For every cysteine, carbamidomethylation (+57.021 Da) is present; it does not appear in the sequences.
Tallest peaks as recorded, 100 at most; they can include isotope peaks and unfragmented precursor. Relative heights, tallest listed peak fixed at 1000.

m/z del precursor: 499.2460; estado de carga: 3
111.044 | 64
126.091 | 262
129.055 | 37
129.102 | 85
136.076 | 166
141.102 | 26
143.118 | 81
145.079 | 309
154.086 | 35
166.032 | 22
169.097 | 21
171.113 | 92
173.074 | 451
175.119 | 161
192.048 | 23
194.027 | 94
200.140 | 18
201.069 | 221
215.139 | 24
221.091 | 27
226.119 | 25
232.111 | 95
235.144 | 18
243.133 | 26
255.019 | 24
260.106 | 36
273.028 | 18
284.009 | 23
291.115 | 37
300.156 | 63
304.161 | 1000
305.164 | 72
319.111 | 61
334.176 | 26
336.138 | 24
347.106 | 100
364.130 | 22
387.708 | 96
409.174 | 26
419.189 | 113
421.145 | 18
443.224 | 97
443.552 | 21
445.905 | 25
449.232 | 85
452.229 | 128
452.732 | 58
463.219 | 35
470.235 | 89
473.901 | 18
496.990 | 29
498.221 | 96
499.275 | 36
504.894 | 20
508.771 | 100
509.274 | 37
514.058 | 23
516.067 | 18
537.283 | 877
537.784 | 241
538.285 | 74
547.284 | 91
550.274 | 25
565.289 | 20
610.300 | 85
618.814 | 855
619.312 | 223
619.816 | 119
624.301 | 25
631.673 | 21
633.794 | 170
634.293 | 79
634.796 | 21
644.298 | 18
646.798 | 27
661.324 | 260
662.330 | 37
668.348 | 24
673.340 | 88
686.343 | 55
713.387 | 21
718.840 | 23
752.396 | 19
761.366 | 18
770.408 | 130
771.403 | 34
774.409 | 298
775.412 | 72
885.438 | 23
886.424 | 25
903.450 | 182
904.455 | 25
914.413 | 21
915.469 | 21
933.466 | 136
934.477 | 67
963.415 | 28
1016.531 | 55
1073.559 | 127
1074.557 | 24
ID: CVYGLELNKDER (99%)
Monoisotopic mass: 1494.7137 Da | Precursor error: +1.7 ppm | Intensity explained: 64% | Backbone bonds with an ion: 11 of 11 | Protein match: Spindlin-1 (SPIN1, Q9Y657) | Protein positions: 96-107 | Species: Homo sapiens | Precursor neutral mass: 1494.716 Da
Assignments:
175.119	y(1)
304.161	y(2)
419.189	y(3)
547.284	y(4)
661.324	y(5)
774.409	y(6)
387.708	y(6)^2+
903.450	y(7)
452.229	y(7)^2+
1016.531	y(8)
508.771	y(8)^2+
1073.559	y(9)
537.283	y(9)^2+
618.814	y(10)^2+
668.348	y(11)^2+
260.106	b(2)
644.298	y(5)-17
885.438	y(7)-18
886.424	y(7)-17
443.224	y(7)-18^2+
610.300	y(10)-17^2+
232.111	a(2)
143.118	internal GL-28
171.113	internal GL
215.139	internal LE-28
221.091	internal YG
243.133	internal LE
300.156	internal GLE
334.176	internal YGL
463.219	internal YGLE
136.076	Y immonium
305.164	y(2) isotope
452.732	y(7)^2+ isotope
509.274	y(8)^2+ isotope
537.784	y(9)^2+ isotope
538.285	y(9)^2+ 2nd isotope
619.312	y(10)^2+ isotope
619.816	y(10)^2+ 2nd isotope
662.330	y(5) isotope
775.412	y(6) isotope
904.455	y(7) isotope
1074.557	y(9) isotope

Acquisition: organism=Homo sapiens. Precursor fragmentation: HCD.